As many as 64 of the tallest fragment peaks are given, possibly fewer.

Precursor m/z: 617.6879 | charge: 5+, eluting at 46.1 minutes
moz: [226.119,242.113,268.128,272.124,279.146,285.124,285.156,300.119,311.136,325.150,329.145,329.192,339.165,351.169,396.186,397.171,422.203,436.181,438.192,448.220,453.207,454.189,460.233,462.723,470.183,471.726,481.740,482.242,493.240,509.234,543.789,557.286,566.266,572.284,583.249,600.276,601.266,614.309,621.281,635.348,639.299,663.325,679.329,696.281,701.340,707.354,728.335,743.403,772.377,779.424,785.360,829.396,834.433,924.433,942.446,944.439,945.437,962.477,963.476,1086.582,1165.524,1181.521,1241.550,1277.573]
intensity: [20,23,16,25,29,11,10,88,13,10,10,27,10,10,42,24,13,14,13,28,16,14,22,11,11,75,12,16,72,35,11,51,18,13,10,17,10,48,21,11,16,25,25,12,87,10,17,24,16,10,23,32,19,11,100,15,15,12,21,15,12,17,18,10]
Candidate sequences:
#1 GLP(ox)GPP(ox)GAPGPQGFQGPP(ox)GEP(ox)GEP(ox)GASGPMGPR | 25%
#2 another sequence or form | 75%
Observed mass: 3083.403 Da
Fragment assignments: internal GAP = 226.119 | internal P(ox)GA = 242.113 | internal P(ox)GP = 268.128 | y5++ = 279.146 | internal P(ox)GE = 300.119 | internal GPP(ox)G = 325.150 | internal P(ox)GAS = 329.145 | y3 = 329.192 | internal PP(ox)GA = 339.165 | y7++ = 351.169 | internal QGPP(ox) = 396.186 | internal PP(ox)GE = 397.171 | y4 = 460.233 | y10-H2O++ = 462.723 | y10++ = 471.726 | internal PP(ox)GAPG = 493.240 | internal P(ox)GPP(ox)GA = 509.234 | y5 = 557.286 | y6 = 614.309 | y13++ = 621.281 | y7 = 701.340 | y8 = 772.377 | y9 = 829.396 | y10-H2O = 924.433 | y10 = 942.446 | y13 = 1241.550

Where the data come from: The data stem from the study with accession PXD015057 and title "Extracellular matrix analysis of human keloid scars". Source species: Homo sapiens. Sample conditions: material: dermis (de-epithelialized skin); extract: 4 M guanidine hydrochloride (integral ECM fraction). Proteins were proteolysed with trypsin. MS instrument: Q Exactive.